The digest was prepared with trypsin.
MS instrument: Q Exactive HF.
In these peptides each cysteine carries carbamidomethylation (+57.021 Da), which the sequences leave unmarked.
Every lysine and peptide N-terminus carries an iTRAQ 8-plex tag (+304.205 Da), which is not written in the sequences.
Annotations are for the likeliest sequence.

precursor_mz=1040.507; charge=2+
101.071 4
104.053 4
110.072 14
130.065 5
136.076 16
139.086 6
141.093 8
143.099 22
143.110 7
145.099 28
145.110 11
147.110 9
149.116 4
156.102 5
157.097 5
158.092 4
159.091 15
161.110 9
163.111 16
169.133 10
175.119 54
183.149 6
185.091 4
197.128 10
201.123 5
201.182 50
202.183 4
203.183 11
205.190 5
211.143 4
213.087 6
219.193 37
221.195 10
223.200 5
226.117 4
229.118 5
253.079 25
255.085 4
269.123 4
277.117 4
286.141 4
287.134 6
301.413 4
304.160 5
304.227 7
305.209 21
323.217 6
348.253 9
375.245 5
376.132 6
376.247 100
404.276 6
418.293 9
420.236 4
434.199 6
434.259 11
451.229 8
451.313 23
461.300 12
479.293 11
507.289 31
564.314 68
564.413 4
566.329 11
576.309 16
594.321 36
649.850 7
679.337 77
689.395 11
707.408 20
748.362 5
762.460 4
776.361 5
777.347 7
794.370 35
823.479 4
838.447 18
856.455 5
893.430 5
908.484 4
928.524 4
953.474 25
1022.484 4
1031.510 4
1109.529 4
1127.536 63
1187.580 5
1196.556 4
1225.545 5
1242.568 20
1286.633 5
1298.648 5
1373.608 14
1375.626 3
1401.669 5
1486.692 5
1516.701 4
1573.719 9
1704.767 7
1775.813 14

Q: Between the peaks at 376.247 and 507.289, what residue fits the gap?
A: Measured gap 131.042 versus residue mass 131.040: a match to methionine (M).

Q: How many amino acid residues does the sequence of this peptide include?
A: Residues: 15.

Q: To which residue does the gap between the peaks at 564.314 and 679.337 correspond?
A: Gap: 115.023 | Match: aspartate (D) | Residue mass: 115.027

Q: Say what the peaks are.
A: y1 +R = 175.119; y2 +E = 304.160; y3 +F = 451.229; y4 +I = 564.314; y5 +D = 679.337; y6 +N[+0.9840] = 794.370; y7 +V = 893.430; y9 +SF = 1127.536; y10 +N[+0.9840] = 1242.568; y11 +M = 1373.608; y12 +I = 1486.692; y13 +S = 1573.719; y14 +M = 1704.767; b1 +A = 376.247; b2 +M = 507.289; b3 +S = 594.321; b4 +I = 707.408; b5 +M = 838.447; b6 +N[+0.9840] = 953.474; b8 +SF = 1187.580; b9 +V = 1286.633; b10 +N[+0.9840] = 1401.669; b11 +D = 1516.701; y1-NH3 = 158.092; y2-NH3 = 287.134; y3-NH3 = 434.199; y6-H2O = 776.361; y6-NH3 = 777.347; y9-H2O = 1109.529; y10-NH3 = 1225.545; b3-H2O = 576.309; b4-H2O = 689.395; b7-H2O = 1022.484; a1 = 348.253; a2 = 479.293; a3 = 566.329; precursor-H2O 2+ = 1031.510; int SI = 201.123; int DI = 229.118; int FE = 277.117; Imm-M = 104.053

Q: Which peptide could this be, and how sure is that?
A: AMSIMN[+0.9840]SFVN[+0.9840]DIFER (99%)

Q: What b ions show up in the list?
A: b1, b2, b3, b4, b5, b6, b8, b9, b10 and b11.

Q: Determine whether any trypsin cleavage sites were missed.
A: Count: 0.

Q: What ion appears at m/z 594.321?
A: The signal at m/z 594.321 is annotated b3: the first 3 residues (AMS), charge 1+.

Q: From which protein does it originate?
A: Histone H2B (Fragments) (P83863), residues 49 to 63 (shared; other genes: 9).